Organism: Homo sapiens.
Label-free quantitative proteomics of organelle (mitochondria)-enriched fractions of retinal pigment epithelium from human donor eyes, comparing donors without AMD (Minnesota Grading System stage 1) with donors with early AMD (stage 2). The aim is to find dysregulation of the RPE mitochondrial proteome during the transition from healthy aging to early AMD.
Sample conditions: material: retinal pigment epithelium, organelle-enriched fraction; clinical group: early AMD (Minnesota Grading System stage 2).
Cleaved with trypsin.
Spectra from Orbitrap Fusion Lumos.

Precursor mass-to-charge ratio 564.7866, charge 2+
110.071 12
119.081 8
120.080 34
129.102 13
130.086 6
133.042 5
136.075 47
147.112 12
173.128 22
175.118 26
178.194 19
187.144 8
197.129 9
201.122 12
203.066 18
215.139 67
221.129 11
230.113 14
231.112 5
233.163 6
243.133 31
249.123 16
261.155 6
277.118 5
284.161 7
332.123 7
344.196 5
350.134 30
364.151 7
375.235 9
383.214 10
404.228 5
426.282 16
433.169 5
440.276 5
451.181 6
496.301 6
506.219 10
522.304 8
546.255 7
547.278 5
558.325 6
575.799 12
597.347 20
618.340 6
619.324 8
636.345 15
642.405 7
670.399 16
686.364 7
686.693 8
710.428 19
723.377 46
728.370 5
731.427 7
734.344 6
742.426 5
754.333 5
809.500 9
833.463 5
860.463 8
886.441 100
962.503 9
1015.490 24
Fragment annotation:
y7+ 886.441
a2+ 215.139
imm Y 136.075
y6+ 723.377
imm F 120.080
b2+ 243.133
y1+ 175.118
y8+ 1015.490
int(SI-CO) 173.128
y5+ 636.345
int(SI) 201.122
y3+ 375.235
y4+ 522.304
y5-NH3+ 619.324
y5-H2O+ 618.340
b6+ 754.333
Top hit: LEYSNFSIR (high)
Error: -2.2 ppm; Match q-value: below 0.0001; Source protein: Acylphosphatase-2 (ACYP2, P14621); Observed mass: 1127.559 Da
Probable co-eluting peptide: TQFEDC[Carbamidomethyl]TVLTIAHR (3+), giving b2+ 230.113, y3+ 383.214, y4+ 496.301, y5+ 597.347, y6+ 710.428, y7+ 809.500